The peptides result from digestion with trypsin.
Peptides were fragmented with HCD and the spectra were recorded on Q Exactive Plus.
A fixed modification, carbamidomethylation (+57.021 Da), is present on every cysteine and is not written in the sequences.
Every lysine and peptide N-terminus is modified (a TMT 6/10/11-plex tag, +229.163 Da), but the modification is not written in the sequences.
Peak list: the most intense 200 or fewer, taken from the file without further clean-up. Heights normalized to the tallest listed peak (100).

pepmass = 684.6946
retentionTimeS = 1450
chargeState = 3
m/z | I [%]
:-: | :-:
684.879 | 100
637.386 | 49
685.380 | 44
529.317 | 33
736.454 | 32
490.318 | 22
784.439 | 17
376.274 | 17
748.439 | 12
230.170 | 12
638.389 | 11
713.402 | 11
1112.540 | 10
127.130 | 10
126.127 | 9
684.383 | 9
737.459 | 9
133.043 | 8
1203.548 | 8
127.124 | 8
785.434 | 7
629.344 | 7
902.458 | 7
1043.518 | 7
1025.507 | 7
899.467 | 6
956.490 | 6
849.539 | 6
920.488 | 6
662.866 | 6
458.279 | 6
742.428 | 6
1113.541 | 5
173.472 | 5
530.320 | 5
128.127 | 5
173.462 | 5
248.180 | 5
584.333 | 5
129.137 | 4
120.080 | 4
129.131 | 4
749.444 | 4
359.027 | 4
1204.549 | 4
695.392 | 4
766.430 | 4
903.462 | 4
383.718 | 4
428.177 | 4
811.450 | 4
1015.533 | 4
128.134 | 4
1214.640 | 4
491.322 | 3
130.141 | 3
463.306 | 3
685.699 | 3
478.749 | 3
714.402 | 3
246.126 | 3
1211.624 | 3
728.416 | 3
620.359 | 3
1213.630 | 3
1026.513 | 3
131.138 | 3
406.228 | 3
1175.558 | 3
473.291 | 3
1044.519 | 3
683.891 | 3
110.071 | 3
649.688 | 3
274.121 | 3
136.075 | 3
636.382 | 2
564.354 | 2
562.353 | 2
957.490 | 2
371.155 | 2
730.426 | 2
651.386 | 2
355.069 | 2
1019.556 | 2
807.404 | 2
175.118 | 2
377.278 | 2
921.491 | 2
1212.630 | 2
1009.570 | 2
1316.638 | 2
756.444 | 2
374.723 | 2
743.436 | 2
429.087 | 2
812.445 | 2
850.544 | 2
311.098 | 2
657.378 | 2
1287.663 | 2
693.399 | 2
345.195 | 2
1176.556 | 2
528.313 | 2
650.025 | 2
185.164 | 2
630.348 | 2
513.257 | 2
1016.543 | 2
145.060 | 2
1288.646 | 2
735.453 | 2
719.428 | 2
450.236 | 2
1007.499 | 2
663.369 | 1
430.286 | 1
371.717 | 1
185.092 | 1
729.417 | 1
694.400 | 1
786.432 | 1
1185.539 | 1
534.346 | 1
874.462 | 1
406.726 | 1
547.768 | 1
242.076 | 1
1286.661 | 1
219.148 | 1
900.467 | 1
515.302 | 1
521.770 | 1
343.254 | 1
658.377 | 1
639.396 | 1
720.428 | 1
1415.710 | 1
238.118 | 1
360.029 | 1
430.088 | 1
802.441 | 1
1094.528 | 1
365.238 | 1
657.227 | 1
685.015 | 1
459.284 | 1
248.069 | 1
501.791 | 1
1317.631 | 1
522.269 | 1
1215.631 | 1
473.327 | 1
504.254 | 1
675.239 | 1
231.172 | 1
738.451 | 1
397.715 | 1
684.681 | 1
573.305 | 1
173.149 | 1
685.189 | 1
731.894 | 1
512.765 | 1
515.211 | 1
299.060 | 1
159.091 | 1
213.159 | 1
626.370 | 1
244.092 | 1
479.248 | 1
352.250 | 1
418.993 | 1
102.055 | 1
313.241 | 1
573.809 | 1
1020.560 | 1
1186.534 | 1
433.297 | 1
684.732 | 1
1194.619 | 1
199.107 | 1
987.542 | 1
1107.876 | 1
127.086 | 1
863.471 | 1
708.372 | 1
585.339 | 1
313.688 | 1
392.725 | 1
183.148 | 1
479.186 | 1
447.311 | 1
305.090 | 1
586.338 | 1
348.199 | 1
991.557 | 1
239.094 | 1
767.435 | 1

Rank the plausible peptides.
DIAPSAN[Deamidated]GSCIVFNK (prob. 0.99)

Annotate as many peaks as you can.
mz,ion
120.080,immonium F
126.127,tag reporter
127.124,tag reporter
127.130,tag reporter
128.127,tag reporter
128.134,tag reporter
129.131,tag reporter
129.137,tag reporter
130.141,tag reporter
131.138,tag reporter
133.043,immonium C(cam)
145.060,internal-GS
185.092,internal-PS
185.164,internal-IV-CO
213.159,internal-IV
230.170,intact tag
231.172,intact tag 13C
244.092,internal-AN[Deamidated]G
246.126,internal-CI-CO
248.069,internal-SC
274.121,internal-CI
305.090,internal-GSC
345.195,b1
371.155,internal-PSAN[Deamidated]
376.274,y1
377.278,y1 13C
428.177,internal-PSAN[Deamidated]G
430.286,a2
458.279,b2
459.284,b2 13C
473.291,y2-NH3
490.318,y2
491.322,y2 13C
515.211,internal-PSAN[Deamidated]GS
529.317,b3
530.320,b3 13C
620.359,y3-NH3
626.370,b4
637.386,y3
638.389,y3 13C
639.396,y3 13C2
695.392,b5-H2O
713.402,b5
714.402,b5 13C
719.428,y4-NH3
720.428,y4-NH3 13C
736.454,y4
737.459,y4 13C
756.444,a6
766.430,b6-H2O
767.435,b6-H2O 13C
784.439,b6
849.539,y5
850.544,y5 13C
899.467,b7
900.467,b7 13C
956.490,b8
957.490,b8 13C
1009.570,y6
1025.507,b9-H2O
1026.513,b9-H2O 13C
1043.518,b9
1044.519,b9 13C
1175.558,a10
1176.556,a10 13C
1185.539,b10-H2O
1186.534,b10-H2O 13C
1203.548,b10
1204.549,b10 13C
1288.646,a11
1316.638,b11
1317.631,b11 13C
1415.710,b12

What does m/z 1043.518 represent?
It is b9 at m/z 1043.518: the first 9 residues (DIAPSANGS), charge 1+.

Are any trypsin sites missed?
There are none.